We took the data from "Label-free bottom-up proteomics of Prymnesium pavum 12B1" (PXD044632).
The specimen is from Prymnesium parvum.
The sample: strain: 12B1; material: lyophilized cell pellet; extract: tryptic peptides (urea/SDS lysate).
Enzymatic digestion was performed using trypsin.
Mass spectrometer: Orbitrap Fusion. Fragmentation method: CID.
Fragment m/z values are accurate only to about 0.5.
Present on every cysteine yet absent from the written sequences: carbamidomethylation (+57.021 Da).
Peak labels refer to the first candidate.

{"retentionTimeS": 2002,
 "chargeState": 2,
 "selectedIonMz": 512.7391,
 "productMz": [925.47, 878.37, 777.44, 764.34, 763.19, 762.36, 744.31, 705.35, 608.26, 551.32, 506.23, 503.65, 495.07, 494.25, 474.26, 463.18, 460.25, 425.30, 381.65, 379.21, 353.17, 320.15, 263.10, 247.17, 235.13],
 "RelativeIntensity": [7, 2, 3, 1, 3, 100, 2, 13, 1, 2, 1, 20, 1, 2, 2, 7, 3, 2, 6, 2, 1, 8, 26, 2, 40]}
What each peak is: a2 at 235.13, b2 at 263.10, b3 at 320.15, y8 2+ at 381.65, y9 2+ at 463.18, b5 at 474.26, y4 at 494.25, precursor-H2O 2+ at 503.65, y7 at 705.35, y8-H2O at 744.31, y8 at 762.36, y8 isotope at 763.19, b9 at 878.37, y9 at 925.47
What it could be:
- VYGPGGTMDK | 99%
Modifications: none
Theoretical neutral mass: 1023.4695 Da
Mass error: -5.7 ppm
Backbone bonds with an ion: 6 of 9
From protein: Peptidyl-prolyl cis-trans isomerase (AB1Y20_021409, A0AB34JLF8)
Position in protein: 62-71
Observed mass: 1023.464 Da
Order taken from the database: P4-G5, T7-D9